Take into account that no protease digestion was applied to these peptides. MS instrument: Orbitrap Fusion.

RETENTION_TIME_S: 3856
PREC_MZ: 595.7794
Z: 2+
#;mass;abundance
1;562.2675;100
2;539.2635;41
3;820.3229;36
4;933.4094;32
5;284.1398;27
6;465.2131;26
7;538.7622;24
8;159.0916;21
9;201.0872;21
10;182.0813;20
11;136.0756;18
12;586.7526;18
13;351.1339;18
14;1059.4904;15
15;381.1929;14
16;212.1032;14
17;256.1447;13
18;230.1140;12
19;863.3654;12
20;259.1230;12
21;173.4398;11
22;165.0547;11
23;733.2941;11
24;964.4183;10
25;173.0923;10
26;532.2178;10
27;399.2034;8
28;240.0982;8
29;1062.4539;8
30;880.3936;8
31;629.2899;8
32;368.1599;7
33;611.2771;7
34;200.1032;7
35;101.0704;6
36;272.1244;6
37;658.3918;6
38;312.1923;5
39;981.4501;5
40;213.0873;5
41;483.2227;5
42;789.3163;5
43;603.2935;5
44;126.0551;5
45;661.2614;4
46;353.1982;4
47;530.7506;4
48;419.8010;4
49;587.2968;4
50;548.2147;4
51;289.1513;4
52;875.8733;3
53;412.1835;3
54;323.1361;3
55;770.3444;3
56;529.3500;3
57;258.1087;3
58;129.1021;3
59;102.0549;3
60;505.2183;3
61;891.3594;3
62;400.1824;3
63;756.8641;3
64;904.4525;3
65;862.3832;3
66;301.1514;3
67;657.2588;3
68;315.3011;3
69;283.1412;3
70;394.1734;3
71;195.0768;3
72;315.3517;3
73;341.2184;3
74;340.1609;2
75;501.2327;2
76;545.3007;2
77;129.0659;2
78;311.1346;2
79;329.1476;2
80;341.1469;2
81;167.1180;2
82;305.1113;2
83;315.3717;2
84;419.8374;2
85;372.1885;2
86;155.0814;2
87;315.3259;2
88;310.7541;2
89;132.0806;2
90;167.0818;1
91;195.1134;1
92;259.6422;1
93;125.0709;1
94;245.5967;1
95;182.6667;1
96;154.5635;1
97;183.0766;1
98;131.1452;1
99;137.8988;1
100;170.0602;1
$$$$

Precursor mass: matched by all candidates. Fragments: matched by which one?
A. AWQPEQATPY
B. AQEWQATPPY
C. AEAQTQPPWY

C, namely AEAQTQPPWY. Matched b and y ions stand at 1 for A, 3 for B and 9 for C.

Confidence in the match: firm, 99%
Interpreted peaks: 182.08 [y1]; 368.16 [y2]; 465.21 [y3]; 562.27 [y4]; 201.09 [b2]; 272.12 [b3]; 400.18 [b4]; 501.23 [b5]; 629.29 [b6]; 183.08 [b2-H2O]; 483.22 [b5-H2O]; 611.28 [b6-H2O]; 173.09 [a2]; 372.19 [a4]; 283.14 [AQT-H2O internal]; 301.15 [AQT internal]; 311.13 [EAQ-H2O internal]; 329.15 [EAQ internal]; 381.19 [PPW internal]; 101.07 [imm. Q]; 102.05 [imm. E]; 136.08 [imm. Y]; 159.09 [imm. W]